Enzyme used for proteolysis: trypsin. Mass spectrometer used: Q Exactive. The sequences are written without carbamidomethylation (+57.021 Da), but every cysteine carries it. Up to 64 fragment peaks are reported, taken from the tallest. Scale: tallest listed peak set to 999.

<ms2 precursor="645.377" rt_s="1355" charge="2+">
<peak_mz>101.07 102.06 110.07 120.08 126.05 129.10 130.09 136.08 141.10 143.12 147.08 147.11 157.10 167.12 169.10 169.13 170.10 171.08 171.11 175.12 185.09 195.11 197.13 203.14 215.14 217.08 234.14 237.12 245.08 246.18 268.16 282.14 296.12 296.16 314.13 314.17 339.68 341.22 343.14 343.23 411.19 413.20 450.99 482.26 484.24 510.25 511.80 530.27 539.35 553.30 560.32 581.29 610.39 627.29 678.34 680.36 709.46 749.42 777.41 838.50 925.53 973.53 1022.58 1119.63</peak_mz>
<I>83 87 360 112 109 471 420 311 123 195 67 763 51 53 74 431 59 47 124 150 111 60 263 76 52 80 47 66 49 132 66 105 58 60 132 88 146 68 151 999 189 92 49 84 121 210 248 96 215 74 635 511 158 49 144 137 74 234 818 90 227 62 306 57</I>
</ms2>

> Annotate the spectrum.
343.23	y3
147.11	y1
560.32	y11²⁺
581.29	b6
129.10	y1-H2O
169.13	int(PV-CO)
130.09	y1-NH3
1022.58	y10
197.13	int(PV)
511.80	y10²⁺
925.53	y9
539.35	y5
510.25	int(PPSEV)
143.12	a2
411.19	int(PPSE)
610.39	y6
680.36	b7
246.18	y2
314.13	int(PSE)
171.11	b2
141.10	int(AP-CO)
484.24	int(PSEVA)
185.09	int(PS)
282.14	int(PPS)
413.20	int(PSEV)
838.50	y8
102.06	immonium E
217.08	int(SE)
709.46	y7
169.10	int(AP)
553.30	a6
268.16	b3
195.11	int(PP)
296.12	int(PSE-H2O)
1119.63	y11
167.12	int(PP-CO)
157.10	int(PS-CO)

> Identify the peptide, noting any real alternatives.
1. VAPPSEVAPVPVK, probability 99%